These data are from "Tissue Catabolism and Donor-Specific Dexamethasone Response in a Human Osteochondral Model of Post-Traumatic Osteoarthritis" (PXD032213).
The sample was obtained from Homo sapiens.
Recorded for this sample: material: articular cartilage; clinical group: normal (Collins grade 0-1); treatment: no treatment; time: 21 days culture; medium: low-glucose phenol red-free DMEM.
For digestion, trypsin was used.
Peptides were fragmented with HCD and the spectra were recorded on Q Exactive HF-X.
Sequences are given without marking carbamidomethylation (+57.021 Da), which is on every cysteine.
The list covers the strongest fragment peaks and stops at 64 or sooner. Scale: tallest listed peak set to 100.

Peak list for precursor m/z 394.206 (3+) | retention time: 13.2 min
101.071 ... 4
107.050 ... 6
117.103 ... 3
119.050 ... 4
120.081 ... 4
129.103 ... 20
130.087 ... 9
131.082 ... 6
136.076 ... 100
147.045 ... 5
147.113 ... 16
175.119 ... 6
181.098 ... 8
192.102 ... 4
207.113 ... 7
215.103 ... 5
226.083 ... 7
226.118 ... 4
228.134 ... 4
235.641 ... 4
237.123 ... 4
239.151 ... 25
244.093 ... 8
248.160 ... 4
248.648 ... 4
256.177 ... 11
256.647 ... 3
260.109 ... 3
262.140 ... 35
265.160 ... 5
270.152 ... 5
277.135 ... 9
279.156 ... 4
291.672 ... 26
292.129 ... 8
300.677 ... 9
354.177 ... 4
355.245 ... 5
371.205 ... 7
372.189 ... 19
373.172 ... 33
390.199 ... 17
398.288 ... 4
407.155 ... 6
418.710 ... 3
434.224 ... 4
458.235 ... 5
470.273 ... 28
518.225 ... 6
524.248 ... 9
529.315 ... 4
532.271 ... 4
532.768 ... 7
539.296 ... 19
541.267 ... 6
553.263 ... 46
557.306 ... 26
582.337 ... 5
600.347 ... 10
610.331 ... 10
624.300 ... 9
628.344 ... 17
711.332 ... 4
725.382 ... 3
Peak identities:
101.071: Imm-Q
120.081: b2-NH3^2
129.103: y1-H2O
130.087: y1-NH3
136.076: Imm-Y
147.113: y1
215.103: internal-VN(deam)
235.641: b4^2
239.151: b2-NH3
244.093: internal-QD
256.177: b2
262.140: y2
270.152: b5-H2O^2
277.135: y4^2
279.156: b5^2
292.129: internal-YQ
355.245: b3
371.205: internal-RVN(deam)
372.189: y3-H2O
373.172: y3-NH3
390.199: y3
407.155: internal-YQD
458.235: internal-RVN(deam)S
470.273: b4
539.296: b5-H2O
541.267: y9^2
553.263: y4
557.306: b5
600.347: a6
610.331: b6-H2O
624.300: y5
628.344: b6
711.332: y6
Top candidate: VRVN(deam)SAYQDK
Match probability: 99%
PTMs: deamidation on N4
Calculated mass: 1179.5884 Da
Matched intensity: 75%
Protein match: Aggrecan core protein (ACAN, P16112)
Protein positions: 94-103
Taxon: Homo sapiens
Measured neutral mass: 1179.596 Da
Residues the ladder does not order: none